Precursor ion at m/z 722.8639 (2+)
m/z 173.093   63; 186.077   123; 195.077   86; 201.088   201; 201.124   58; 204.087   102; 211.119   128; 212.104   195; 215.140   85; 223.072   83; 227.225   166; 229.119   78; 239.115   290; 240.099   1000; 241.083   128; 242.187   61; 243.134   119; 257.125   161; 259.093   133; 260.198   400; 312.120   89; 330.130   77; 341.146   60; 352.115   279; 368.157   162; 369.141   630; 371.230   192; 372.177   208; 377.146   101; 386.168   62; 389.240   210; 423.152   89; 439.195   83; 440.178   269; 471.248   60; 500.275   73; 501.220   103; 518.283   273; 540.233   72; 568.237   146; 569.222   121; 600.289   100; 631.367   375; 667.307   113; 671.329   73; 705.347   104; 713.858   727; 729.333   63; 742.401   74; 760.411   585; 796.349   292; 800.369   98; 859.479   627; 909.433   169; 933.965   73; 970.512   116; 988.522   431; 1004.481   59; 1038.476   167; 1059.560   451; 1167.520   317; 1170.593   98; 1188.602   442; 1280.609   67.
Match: QQEAEVELEELK
Certainty: 99%
Other possibilities: nothing close
Modified residues: none; Calculated monoisotopic mass: 1443.7093 Da; Cleavages seen: 9 of 11; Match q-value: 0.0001; Taxon: Danio rerio; Neutral mass: 1443.713 Da; Stretches of unproven order: L11-K12
Annotation: {"b2-NH3": 240.099, "precursor-H2O 2+": 713.858, "b3-NH3": 369.141, "y7": 859.479, "y6": 760.411, "y9": 1059.560, "y10": 1188.602, "y8": 988.522, "y2": 260.198, "y5": 631.367, "b10-H2O": 1167.520, "b7-H2O": 796.349, "b2-H2O": 239.115, "y4": 518.283, "b4-NH3": 440.178, "y3": 389.240, "internal ELE": 372.177, "internal EA": 201.088, "y3-H2O": 371.230, "b8-H2O": 909.433, "b9-H2O": 1038.476, "b3-H2O": 368.157, "b2": 257.125, "b5-H2O": 568.237, "internal EE": 259.093, "internal EE-H2O": 241.083, "b5-NH3": 569.222, "internal EL": 243.134, "y8-H2O": 970.512, "b6-H2O": 667.307, "internal ELEE": 501.220, "y10-H2O": 1170.593, "internal EAE-H2O": 312.120, "internal EL-CO": 215.140, "b4-H2O": 439.195, "internal EV": 229.119, "internal EAE": 330.130, "y6-H2O": 742.401, "y4-H2O": 500.275, "b11-H2O": 1280.609, "internal EA-CO": 173.093, "b3": 386.168, "y2-H2O": 242.187, "internal EVEL": 471.248, "internal EV-CO": 201.124}

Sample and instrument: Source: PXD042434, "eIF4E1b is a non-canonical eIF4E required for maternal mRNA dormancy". Organism(s): Danio rerio. The study asks how the germline-specific cap-binding protein eIF4E1b stores and represses maternal mRNAs in zebrafish. Interaction partners were identified by anti-GFP immunoprecipitation with mass spectrometry from oocytes and embryos expressing GFP-tagged eIF4E1b or eIF4E1c, with wild-type lysates as bead controls. TMT proteomics of embryo stages and proteomics of mutant gonads were also performed. Digestion of the proteins employed trypsin. Dissociation method: HCD.